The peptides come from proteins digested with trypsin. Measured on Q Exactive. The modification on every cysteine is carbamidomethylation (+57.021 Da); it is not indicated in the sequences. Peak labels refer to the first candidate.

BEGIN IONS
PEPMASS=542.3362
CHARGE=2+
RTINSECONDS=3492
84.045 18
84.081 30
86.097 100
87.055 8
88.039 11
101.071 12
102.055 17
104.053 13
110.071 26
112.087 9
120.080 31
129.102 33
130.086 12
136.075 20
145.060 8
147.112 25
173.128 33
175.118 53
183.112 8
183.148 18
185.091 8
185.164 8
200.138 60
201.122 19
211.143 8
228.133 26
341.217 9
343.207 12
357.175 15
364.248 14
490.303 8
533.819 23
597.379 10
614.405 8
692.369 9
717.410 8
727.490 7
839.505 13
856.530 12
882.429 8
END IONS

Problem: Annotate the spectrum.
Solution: [(175.12, "y1"), (614.41, "y5"), (727.49, "y6"), (364.25, "y6^2+"), (856.53, "y7"), (228.13, "b2"), (357.18, "b3"), (597.38, "y5-NH3"), (839.51, "y7-NH3"), (87.06, "a1"), (200.14, "a2"), (533.82, "p-NH3^2+"), (84.05, "E-H2O immonium"), (86.10, "L/I immonium"), (102.06, "E immonium"), (112.09, "R-NH3 immonium")]

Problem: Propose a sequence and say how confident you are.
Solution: NIELAVIRR (almost certain, 98%)

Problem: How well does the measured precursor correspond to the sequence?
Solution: The error is +1.7 ppm, given a calculated m/z of 542.3353.

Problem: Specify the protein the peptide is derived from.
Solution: Proteasome 20S subunit alpha 8 (PSMA8, A0A671YSC0), residues 222 to 230.

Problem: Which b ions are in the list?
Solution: b2 and b3.

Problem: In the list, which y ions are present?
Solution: y1, y5, y6 and y7.